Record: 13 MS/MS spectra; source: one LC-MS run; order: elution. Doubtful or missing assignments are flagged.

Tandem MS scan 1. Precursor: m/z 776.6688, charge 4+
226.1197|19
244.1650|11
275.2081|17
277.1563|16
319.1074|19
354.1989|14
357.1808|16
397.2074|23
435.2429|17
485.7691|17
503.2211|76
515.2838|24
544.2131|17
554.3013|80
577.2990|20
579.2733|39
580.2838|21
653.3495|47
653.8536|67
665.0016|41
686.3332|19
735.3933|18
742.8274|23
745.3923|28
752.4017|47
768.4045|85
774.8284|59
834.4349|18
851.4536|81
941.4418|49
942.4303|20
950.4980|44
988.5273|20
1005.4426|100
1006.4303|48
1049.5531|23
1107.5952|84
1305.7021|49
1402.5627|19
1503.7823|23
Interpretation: KVTATTTTTTPTPTPTPTPTPTTTTTTEKK
Confidence in the match: 90%
Explained peaks: y2 275.2081 | y6^2 354.1989 | TPTP internal 397.2074 | y10^2 554.3013 | y12^2 653.3495 | y12^2 isotope 653.8536 | y14^2 752.4017 | y16^2 851.4536 | y18^2 950.4980 | b10-H2O 988.5273 | y20^2 1049.5531 | y10 1107.5952 | y12 1305.7021 | y14 1503.7823

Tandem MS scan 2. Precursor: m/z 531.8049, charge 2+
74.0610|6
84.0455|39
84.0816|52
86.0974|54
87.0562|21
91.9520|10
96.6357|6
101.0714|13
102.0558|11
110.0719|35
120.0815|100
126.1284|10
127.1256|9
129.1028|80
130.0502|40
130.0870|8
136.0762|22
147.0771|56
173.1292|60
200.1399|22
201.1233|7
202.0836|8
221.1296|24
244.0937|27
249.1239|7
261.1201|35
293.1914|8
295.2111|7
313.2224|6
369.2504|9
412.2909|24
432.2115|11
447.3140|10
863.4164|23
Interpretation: AKLVAATFNQ
Confidence in the match: 99%
Explained peaks: Imm-T 74.0610 | Imm-Q-NH3 84.0455 | Imm-K-NH3 84.0816 | Imm-L/I 86.0974 | Imm-N 87.0562 | Imm-Q 101.0714 | Imm-F 120.0815 | y1-NH3 130.0502 | y1 147.0771 | b2 200.1399 | TF-CO internal 221.1296 | y2-NH3 244.0937 | TF internal 249.1239 | y2 261.1201 | b3-H2O 295.2111 | b3 313.2224 | b4 412.2909

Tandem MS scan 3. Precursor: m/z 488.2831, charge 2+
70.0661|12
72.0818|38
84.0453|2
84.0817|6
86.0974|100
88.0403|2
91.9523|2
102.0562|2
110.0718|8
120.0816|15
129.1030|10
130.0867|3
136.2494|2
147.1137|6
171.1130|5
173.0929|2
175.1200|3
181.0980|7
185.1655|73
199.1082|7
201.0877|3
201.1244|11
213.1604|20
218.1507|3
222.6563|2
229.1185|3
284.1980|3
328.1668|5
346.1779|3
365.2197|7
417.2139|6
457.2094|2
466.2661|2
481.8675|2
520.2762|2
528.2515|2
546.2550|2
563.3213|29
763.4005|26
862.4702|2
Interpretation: LVAEPTFAK
Confidence in the match: 99%
Explained peaks: Imm-P 70.0661 | Imm-V 72.0818 | Imm-E-H2O 84.0453 | Imm-K-NH3 84.0817 | Imm-L/I 86.0974 | Imm-E 102.0562 | Imm-F 120.0816 | y1-H2O 129.1030 | y1-NH3 130.0867 | y1 147.1137 | VA internal 171.1130 | AE-CO internal 173.0929 | PT-H2O internal 181.0980 | a2 185.1655 | PT internal 199.1082 | AE internal 201.0877 | y2-NH3 201.1244 | b2 213.1604 | y2 218.1507 | b3 284.1980 | PTF-H2O internal 328.1668 | PTF internal 346.1779 | y3 365.2197 | PTFA internal 417.2139 | y4 466.2661 | y5 563.3213 | y7 763.4005 | y8 862.4702

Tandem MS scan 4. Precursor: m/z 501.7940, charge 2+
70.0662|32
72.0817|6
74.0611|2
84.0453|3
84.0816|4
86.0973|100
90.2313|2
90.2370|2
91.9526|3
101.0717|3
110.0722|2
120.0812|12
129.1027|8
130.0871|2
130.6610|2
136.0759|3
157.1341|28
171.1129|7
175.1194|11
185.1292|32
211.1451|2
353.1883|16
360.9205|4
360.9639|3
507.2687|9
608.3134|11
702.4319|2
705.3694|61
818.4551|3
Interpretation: ALIPTGFQR
Confidence in the match: 99%
Explained peaks: Imm-P 70.0662 | Imm-T 74.0611 | Imm-Q-NH3 84.0453 | Imm-L/I 86.0973 | Imm-Q 101.0717 | Imm-F 120.0812 | a2 157.1341 | y1 175.1194 | b2 185.1292 | IP internal 211.1451 | y6^2 353.1883 | y4 507.2687 | y5 608.3134 | y6 705.3694 | y7 818.4551

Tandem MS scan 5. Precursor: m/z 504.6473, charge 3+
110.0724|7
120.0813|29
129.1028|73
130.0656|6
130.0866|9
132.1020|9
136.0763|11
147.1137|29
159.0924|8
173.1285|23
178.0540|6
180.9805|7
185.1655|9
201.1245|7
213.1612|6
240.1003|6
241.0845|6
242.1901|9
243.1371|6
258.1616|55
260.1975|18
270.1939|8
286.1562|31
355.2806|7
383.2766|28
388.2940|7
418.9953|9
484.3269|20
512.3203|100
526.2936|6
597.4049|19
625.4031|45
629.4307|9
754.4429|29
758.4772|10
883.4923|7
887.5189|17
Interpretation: RILELEEQLKLK
Confidence in the match: 99%
Explained peaks: y1-H2O 129.1028 | y1-NH3 130.0866 | y1 147.1137 | y2 260.1975 | b2 270.1939 | a3 355.2806 | b3 383.2766 | y3 388.2940 | a4 484.3269 | b4 512.3203 | a5 597.4049 | b5 625.4031 | y5 629.4307 | b6 754.4429 | y6 758.4772 | b7 883.4923 | y7 887.5189

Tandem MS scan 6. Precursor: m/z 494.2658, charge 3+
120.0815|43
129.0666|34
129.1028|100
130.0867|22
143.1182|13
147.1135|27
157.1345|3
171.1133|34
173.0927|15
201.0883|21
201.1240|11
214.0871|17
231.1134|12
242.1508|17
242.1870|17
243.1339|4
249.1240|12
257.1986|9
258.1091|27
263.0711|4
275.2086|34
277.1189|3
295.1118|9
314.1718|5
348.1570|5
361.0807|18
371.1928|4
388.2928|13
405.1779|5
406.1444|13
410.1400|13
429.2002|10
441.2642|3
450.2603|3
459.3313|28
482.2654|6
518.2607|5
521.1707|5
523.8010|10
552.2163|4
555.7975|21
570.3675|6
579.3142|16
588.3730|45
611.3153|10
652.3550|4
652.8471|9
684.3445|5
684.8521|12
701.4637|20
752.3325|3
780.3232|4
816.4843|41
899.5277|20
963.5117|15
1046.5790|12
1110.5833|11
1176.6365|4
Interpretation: IGAEFM(ox)DIEALKK
Confidence in the match: 99%
Explained peaks: Imm-F 120.0815 | GA internal 129.0666 | y1-H2O 129.1028 | y1-NH3 130.0867 | a2 143.1182 | y1 147.1135 | b2 171.1133 | AE-CO internal 173.0927 | AE internal 201.0883 | b3 242.1508 | LK internal 242.1870 | IE internal 243.1339 | EF-CO internal 249.1240 | y2-H2O 257.1986 | GAE internal 258.1091 | M(ox)D internal 263.0711 | y2 275.2086 | EF internal 277.1189 | FM(ox) internal 295.1118 | IEA internal 314.1718 | AEF internal 348.1570 | b4 371.1928 | y3 388.2928 | GAEF internal 405.1779 | FM(ox)D internal 410.1400 | DIEA internal 429.2002 | y4 459.3313 | y8^2 482.2654 | b5 518.2607 | y9-CH4SO^2 523.8010 | y9^2 555.7975 | y5-H2O 570.3675 | y5 588.3730 | y10-H2O^2 611.3153 | y12^2 684.3445 | y6 701.4637 | a7 752.3325 | b7 780.3232 | y7 816.4843 | y8-CH4SO 899.5277 | y8 963.5117 | y9 1110.5833

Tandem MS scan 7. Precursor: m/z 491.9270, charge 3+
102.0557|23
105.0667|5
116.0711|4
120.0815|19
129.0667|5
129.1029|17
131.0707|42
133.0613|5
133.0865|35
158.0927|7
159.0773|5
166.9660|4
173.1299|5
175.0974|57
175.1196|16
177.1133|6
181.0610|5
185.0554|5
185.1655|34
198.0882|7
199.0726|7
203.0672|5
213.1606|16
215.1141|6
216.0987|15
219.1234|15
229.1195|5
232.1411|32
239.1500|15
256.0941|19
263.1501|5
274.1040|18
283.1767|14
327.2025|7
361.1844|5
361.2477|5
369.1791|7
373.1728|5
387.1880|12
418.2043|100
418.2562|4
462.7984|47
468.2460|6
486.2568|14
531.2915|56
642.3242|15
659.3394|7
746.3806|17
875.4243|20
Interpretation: VLDSAIESQIGEGR
Confidence in the match: 99%
Explained peaks: Imm-E 102.0557 | y1-NH3 158.0927 | SA internal 159.0773 | y1 175.1196 | DS-H2O internal 185.0554 | a2 185.1655 | SQ-H2O internal 198.0882 | DS internal 203.0672 | b2 213.1606 | y2-NH3 215.1141 | SQ internal 216.0987 | LD internal 229.1195 | y2 232.1411 | DSA-H2O internal 256.0941 | DSA internal 274.1040 | y3 361.1844 | LDSA internal 387.1880 | y4 418.2043 | b5-H2O 468.2460 | b5 486.2568 | y5 531.2915 | y6-NH3 642.3242 | y7 746.3806 | y8 875.4243

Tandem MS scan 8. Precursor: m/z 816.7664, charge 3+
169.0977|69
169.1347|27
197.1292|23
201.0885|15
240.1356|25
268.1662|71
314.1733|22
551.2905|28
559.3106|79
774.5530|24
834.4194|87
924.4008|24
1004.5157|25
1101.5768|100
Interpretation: SATPAPASSAPAAPVAPAVSSTPVESK
Confidence in the match: 60%
Explained peaks: PA internal 169.0977 | PV-CO internal 169.1347 | PV internal 197.1292 | APA internal 240.1356 | APV internal 268.1662 | y11^2 551.2905 | y5 559.3106 | y8 834.4194 | y10 1004.5157 | y11 1101.5768

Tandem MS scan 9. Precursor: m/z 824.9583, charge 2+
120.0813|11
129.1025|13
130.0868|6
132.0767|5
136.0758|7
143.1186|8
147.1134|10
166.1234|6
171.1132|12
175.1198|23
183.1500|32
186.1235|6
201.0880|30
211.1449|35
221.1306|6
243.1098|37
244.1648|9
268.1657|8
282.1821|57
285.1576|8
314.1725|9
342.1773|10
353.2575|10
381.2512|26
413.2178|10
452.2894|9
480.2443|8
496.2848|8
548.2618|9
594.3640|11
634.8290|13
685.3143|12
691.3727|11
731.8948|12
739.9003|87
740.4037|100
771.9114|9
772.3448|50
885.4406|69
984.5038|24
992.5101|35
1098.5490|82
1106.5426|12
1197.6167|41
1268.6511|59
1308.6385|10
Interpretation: AVPLAVNVISHNMQR
Confidence in the match: 99%
Explained peaks: a2 143.1186 | b2 171.1132 | y1 175.1198 | PL-CO internal 183.1500 | PL internal 211.1449 | b3 268.1657 | PLA internal 282.1821 | AVN internal 285.1576 | a4 353.2575 | b4 381.2512 | b5 452.2894 | y4 548.2618 | PLAVNV internal 594.3640 | y11^2 634.8290 | y5 685.3143 | y12^2 691.3727 | y13^2 739.9003 | y13^2 isotope 740.4037 | y6 772.3448 | y7 885.4406 | y8 984.5038 | y9 1098.5490 | y10 1197.6167 | y11 1268.6511

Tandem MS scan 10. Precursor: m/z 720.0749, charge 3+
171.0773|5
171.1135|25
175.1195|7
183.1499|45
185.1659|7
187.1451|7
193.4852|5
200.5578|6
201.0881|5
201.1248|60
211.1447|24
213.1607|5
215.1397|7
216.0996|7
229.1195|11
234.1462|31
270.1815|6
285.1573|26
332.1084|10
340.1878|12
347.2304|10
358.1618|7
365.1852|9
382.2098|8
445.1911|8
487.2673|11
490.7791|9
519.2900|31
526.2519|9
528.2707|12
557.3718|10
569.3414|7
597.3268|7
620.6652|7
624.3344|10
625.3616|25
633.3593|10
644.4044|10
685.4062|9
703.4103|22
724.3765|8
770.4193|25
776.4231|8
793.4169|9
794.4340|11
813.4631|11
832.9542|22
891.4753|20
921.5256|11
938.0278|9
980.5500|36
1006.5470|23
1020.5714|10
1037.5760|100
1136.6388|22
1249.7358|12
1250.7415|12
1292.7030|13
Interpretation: IGNPLEEGVLVGPLHTQSAVK
Confidence in the match: 99%
Explained peaks: b2 171.1135 | PL-CO internal 183.1499 | VL-CO internal 185.1659 | PL internal 211.1447 | VL internal 213.1607 | QS internal 216.0996 | GVL internal 270.1815 | b3 285.1573 | PLE internal 340.1878 | b4-NH3 365.1852 | b4 382.2098 | y9^2 490.7791 | y10^2 519.2900 | PLEEG internal 526.2519 | b6 624.3344 | y12^2 625.3616 | y6 633.3593 | y14^2 703.4103 | y7 770.4193 | y9 980.5500 | b20^2 1006.5470 | y10 1037.5760 | y11 1136.6388 | y12 1249.7358 | y12 isotope 1250.7415

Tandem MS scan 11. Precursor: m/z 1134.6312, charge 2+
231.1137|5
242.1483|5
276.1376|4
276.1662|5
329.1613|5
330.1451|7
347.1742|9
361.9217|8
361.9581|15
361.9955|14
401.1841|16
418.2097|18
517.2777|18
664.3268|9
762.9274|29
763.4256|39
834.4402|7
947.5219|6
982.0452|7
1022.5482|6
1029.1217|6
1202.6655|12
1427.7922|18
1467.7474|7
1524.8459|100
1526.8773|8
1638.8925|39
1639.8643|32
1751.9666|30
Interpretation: QFAAVINPPQAAILAVGTTETR
Confidence in the match: 99%
Explained peaks: b2 276.1376 | y2 276.1662 | b3-H2O 329.1613 | b3-NH3 330.1451 | b3 347.1742 | b4-NH3 401.1841 | b4 418.2097 | b5 517.2777 | y6 664.3268 | y15^2 762.9274 | y15^2 isotope 763.4256 | y8 834.4402 | y9 947.5219 | y12 1202.6655 | y14 1427.7922 | y15 1524.8459 | y16 1638.8925 | y17 1751.9666

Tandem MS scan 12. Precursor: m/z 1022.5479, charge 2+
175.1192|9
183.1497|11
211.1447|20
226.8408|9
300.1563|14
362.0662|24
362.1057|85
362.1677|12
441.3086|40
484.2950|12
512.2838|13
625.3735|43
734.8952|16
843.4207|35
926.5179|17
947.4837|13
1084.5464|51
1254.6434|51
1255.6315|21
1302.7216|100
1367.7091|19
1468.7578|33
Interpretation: ALDYLTIGIHELSNISER
Confidence in the match: 90%
Explained peaks: y1 175.1192 | b3 300.1563 | y13^2 734.8952 | y8 947.4837 | y9 1084.5464 | y11 1254.6434 | y12 1367.7091 | y13 1468.7578

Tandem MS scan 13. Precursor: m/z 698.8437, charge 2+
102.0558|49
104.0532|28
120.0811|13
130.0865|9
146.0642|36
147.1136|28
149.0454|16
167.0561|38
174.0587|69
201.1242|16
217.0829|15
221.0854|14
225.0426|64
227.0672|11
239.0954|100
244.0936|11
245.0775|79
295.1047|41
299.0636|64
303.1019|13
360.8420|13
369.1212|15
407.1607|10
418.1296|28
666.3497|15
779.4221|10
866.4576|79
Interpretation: (ac)-MEDISLDQYIK
Confidence in the match: 99%
Explained peaks: Imm-E 102.0558 | Imm-M 104.0532 | y1-NH3 130.0865 | a1 146.0642 | y1 147.1136 | b1 174.0587 | b2 303.1019 | DQY internal 407.1607 | b3 418.1296 | y5 666.3497 | y6 779.4221 | y7 866.4576

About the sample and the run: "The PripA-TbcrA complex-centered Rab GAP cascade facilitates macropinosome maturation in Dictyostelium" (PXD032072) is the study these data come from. The sample was taken from Dictyostelium discoideum. For digestion, trypsin was used. MS/MS on Q Exactive, fragmentation by HCD.